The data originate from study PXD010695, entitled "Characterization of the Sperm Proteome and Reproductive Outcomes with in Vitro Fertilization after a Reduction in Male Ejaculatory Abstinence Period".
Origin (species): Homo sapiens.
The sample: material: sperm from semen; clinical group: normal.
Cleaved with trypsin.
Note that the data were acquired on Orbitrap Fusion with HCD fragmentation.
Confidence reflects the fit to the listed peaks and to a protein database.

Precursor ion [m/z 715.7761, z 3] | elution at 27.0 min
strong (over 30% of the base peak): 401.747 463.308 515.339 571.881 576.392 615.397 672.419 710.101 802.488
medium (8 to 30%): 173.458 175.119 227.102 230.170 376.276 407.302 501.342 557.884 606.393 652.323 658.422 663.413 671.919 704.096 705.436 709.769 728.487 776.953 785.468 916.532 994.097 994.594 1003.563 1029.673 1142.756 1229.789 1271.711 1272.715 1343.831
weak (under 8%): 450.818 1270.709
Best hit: (tmt)-K(tmt)LLSELSNPEISK(tmt), 99%
Molecular formula: C88[13C]12H172N19[15N]3O28 | Theoretical neutral mass: 2144.3025 Da | Share of listed intensity explained: 82% | Taxon: Homo sapiens | Neutral mass: 2144.306 Da | Residues whose order the peaks leave open: K1-L3
Fragment ions: 227.102 = int. PE, 230.170 = tag ion, 376.276 = y1, 401.747 = y5++, 407.302 = b3++, 450.818 = b4++, 463.308 = y2, 515.339 = b5++, 571.881 = b6++, 576.392 = y3, 606.393 = b7-H2O++, 615.397 = b7++, 663.413 = b8-H2O++, 672.419 = b8++, 705.436 = y4, 709.769 = prec-H2O+++, 710.101 = prec-NH3+++, 776.953 = b10-NH3++, 785.468 = b10++, 802.488 = y5, 916.532 = y6, 1003.563 = y7, 1029.673 = b5, 1142.756 = b6, 1229.789 = b7, 1343.831 = b8